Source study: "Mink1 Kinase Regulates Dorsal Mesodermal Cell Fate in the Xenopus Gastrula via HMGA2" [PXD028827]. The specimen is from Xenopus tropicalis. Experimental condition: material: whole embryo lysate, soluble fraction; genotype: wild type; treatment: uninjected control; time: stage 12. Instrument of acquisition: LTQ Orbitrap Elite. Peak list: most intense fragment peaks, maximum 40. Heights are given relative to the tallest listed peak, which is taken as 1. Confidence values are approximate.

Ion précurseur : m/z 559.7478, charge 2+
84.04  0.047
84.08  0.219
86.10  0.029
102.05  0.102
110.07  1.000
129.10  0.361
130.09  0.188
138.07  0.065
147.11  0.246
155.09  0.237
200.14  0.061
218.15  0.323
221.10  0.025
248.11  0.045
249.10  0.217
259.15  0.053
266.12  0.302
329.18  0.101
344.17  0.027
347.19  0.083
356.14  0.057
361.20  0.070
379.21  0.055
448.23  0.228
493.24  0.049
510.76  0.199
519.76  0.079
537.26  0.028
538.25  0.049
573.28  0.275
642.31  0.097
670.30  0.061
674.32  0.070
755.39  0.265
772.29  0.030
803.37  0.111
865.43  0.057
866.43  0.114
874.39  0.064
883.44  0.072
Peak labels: 147.11 -> y1 +K, 218.15 -> y2 +A, 347.19 -> y3 +E, 573.28 -> y5 +PE, 266.12 -> b2 +HQ, 379.21 -> b3 +L, 772.29 -> b6 +S[+79.9663]PE, 129.10 -> y1-H2O, 130.09 -> y1-NH3, 200.14 -> y2-H2O, 329.18 -> y3-H2O, 642.31 -> y6-H3PO4, 755.39 -> y7-H3PO4, 883.44 -> y8-H3PO4, 248.11 -> b2-H2O, 249.10 -> b2-NH3, 361.20 -> b3-H2O, 448.23 -> b4-H3PO4, 674.32 -> b6-H3PO4, 803.37 -> b7-H3PO4, 510.76 -> precursor-H3PO4++, 356.14 -> int PEE, 84.04 -> imm. E-H2O, 84.08 -> imm. K-NH3, 86.10 -> imm. L/I, 102.05 -> imm. E, 110.07 -> imm. H
Peptide call: HQLS[+79.9663]PEEAK (firm, 99%)
Elemental formula: C44H72N13O19P
Theoretical neutral mass: 1117.4805 Da
Share of listed intensity explained: 84%
Cleavages seen: 6 of 8
Protein match: Cofilin-1 (cfl1, Q6NX11)
Organism: Xenopus tropicalis
Neutral mass: 1117.481 Da
Order taken from the database: H1-Q2, P5-E6